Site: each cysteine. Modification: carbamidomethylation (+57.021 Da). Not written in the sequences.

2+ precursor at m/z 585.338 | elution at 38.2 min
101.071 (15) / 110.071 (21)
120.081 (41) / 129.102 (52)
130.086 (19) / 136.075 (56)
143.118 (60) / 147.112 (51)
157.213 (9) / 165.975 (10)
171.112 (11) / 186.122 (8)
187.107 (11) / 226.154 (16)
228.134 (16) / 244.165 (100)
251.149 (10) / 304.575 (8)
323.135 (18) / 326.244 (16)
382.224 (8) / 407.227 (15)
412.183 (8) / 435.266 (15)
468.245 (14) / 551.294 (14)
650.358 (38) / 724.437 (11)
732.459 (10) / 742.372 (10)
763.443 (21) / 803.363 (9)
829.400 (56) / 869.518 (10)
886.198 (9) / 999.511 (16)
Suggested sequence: GAATHLVIYPK
ID confidence: 99%
Modified residues: none; Monoisotopic mass: 1168.6604 Da; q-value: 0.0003; Organism: Bacillus amyloliquefaciens; Order not fixed by the main ion series: G1-T4
Peak labels: 147.112: y1, 244.165: y2, 407.227: y3, 732.459: y6, 869.518: y7, 435.266: y7^2, 551.294: b6, 650.358: b7, 763.443: b8, 382.224: b8^2, 129.102: y1-H2O, 130.086: y1-NH3, 226.154: y2-H2O, 101.071: a2, 251.149: internal-HL, 326.244: internal-LVI, 110.071: imm(H), 136.075: imm(Y)

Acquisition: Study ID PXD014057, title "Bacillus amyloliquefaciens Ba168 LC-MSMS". Species of origin: Bacillus amyloliquefaciens. Recorded for this sample: strain: Ba168 (CGMCC 6462); material: culture supernatant proteins; medium: inorganic nitrogen medium (glucose, ammonium sulfate); time: 72 h; extract: ammonium sulfate precipitate, tryptic digest. Proteins were digested with trypsin. Source instrument: Q Exactive.